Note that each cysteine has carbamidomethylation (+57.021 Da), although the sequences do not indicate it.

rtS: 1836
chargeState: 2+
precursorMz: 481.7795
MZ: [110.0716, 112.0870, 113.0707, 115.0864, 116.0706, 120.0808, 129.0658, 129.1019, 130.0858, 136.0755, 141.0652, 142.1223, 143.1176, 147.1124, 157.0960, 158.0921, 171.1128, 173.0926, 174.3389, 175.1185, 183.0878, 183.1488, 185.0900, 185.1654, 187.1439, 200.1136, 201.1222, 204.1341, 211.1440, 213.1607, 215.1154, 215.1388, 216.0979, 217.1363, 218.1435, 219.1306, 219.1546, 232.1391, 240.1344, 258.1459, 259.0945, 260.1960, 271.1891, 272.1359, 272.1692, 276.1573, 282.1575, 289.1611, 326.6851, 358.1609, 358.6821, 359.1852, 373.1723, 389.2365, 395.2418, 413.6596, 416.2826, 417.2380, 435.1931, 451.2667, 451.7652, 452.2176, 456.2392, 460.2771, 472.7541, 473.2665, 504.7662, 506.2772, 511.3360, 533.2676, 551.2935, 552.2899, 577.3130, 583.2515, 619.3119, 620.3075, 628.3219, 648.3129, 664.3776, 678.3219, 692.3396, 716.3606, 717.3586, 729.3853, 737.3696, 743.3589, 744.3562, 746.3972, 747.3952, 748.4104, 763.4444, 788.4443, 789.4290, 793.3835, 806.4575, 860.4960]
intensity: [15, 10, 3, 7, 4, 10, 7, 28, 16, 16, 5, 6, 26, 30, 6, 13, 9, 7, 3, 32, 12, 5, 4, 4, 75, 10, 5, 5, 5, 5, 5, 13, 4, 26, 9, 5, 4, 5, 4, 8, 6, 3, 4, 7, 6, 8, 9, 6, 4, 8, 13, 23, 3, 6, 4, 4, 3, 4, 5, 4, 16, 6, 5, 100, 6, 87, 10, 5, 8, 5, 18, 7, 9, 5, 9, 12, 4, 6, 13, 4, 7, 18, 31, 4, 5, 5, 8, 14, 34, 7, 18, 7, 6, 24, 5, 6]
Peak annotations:
y1 +R 175.1185
y2 +G 232.1391
y3 +G 289.1611
y4 +Y 452.2176
y5 +V 551.2935
y6 +L 664.3776
y7 +V 763.4444
b1 +[Carbamyl]-R 200.1136
b4 +VLV 511.3360
b7 +YGG 788.4443
y1-NH3 158.0921
y2-NH3 215.1154
y3-NH3 272.1359
y4-NH3 435.1931
b2-NH3 282.1575
b3-NH3 395.2418
a2 271.1891
p-NH3^2+ 473.2665
imm(R-NH3) 112.0870
imm(Y) 136.0755
First choice: [Carbamyl]-RVLVYGGR (90%)
Modifications: carbamylation on the N-terminus
Calculated monoisotopic mass: 961.5457 Da
Precursor mass error: -1.4 ppm
Explained intensity: 25%
Cleavages seen: 7 of 7
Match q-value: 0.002
Neutral mass: 961.544 Da

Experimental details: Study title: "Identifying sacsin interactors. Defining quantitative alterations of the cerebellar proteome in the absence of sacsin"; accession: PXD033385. The study covers Homo sapiens and Mus musculus. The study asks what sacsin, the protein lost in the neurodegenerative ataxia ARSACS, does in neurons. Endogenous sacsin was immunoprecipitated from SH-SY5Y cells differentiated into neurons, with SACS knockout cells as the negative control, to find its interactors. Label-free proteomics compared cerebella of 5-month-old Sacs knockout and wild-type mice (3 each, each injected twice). The sample: strain: C57BL/6; material: cerebellum; genotype: Sacs knockout; extract: whole tissue lysate (8 M urea); method: Orbitrap Exploris 480. The peptides result from digestion with trypsin. The method of fragmentation was HCD.